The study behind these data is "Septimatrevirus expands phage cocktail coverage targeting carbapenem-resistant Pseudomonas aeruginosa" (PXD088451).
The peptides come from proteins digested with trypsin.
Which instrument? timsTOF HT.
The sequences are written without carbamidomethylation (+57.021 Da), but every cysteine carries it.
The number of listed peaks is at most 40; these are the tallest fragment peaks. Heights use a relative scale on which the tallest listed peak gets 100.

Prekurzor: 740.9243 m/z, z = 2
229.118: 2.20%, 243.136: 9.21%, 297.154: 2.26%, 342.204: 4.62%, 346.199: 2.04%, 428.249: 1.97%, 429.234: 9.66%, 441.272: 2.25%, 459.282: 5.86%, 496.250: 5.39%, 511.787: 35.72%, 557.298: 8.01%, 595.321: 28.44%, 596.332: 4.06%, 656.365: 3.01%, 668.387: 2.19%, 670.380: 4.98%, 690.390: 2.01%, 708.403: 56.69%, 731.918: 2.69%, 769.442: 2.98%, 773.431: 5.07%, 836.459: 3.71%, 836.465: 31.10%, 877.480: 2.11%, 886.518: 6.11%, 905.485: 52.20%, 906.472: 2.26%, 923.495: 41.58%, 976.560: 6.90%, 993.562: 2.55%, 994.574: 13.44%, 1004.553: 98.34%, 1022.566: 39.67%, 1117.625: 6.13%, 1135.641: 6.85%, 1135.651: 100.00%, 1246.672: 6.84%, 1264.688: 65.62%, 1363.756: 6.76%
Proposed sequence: QAIS[Dehydrated]NVIQSVLEVV (more likely than not)
Identified fragments: 229.118 = internal-EV | 243.136 = internal-LE | 297.154 = internal-IS[Dehydrated]N | 342.204 = internal-VLE | 346.199 = y(3) | 428.249 = internal-VIQS | 429.234 = internal-SVLE | 441.272 = y(4)-H2O | 459.282 = y(4) | 496.250 = b(5) | 595.321 = b(6) | 690.390 = b(7)-H2O | 708.403 = b(7) | 731.918 = parent-H2O 2+ | 773.431 = y(7) | 836.465 = b(8) | 886.518 = y(8) | 905.485 = b(9)-H2O | 906.472 = b(9)-NH3 | 923.495 = b(9) | 994.574 = a(10) | 1004.553 = b(10)-H2O | 1022.566 = b(10) | 1117.625 = b(11)-H2O | 1135.651 = b(11) | 1246.672 = b(12)-H2O | 1264.688 = b(12) | 1363.756 = b(13)